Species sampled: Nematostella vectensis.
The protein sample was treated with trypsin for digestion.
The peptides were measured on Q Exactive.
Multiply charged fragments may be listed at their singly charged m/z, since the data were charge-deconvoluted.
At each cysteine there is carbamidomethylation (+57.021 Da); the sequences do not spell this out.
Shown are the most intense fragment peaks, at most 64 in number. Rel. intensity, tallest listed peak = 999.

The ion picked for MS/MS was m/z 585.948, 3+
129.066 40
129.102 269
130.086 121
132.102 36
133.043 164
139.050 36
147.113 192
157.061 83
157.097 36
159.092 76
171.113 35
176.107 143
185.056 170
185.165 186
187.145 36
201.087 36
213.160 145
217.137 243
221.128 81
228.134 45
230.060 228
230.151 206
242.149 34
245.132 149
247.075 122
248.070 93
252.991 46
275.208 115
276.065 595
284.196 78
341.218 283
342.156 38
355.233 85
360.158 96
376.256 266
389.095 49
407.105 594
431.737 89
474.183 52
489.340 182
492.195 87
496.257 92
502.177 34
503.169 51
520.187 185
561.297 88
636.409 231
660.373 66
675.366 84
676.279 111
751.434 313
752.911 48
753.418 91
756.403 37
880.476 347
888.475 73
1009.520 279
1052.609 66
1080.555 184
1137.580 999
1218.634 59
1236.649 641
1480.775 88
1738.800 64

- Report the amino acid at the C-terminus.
  The residue is lysine (K).

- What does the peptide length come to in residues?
  15 residues in total.

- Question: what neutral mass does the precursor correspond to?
  Multiplying (m/z − 1.00728) by 3 gives a neutral mass of 1754.822 Da.

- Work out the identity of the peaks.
  internal GA = 129.07, y1-H2O = 129.10, y1-NH3 = 130.09, a1 = 133.04, y1 = 147.11, internal VG = 157.10, internal IV-CO = 185.17, internal AE = 201.09, internal IV = 213.16, internal MI-CO = 217.14, internal VGA = 228.13, internal TK = 230.15, internal MI = 245.13, internal DM = 247.08, a2 = 248.07, y2 = 275.21, b2 = 276.07, internal IVGA = 341.22, internal DMI = 360.16, y3 = 376.26, b3-H2O = 389.10, b3 = 407.11, y7-H2O^2 = 431.74, y4 = 489.34, a4 = 492.20, y8-H2O^2 = 496.26, b4-H2O = 502.18, b4 = 520.19, y5 = 636.41, y12^2 = 675.37, b6 = 676.28, y6 = 751.43, y7 = 880.48, y8 = 1009.52, y9 = 1080.56, y10 = 1137.58, y11-H2O = 1218.63, y11 = 1236.65, y13 = 1480.78

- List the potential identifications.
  {"CDMIVGAEEDFLTKK": "99%"}

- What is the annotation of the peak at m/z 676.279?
  The ion b6 gives the peak at m/z 676.279; it corresponds to the first 6 residues (CDMIVG), charge 1+.

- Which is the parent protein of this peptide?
  Glutathione transferase (NEMVEDRAFT_v1g162659, A7RTW9), residues 91 to 105.

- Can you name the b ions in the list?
  b2, b3, b4 and b6.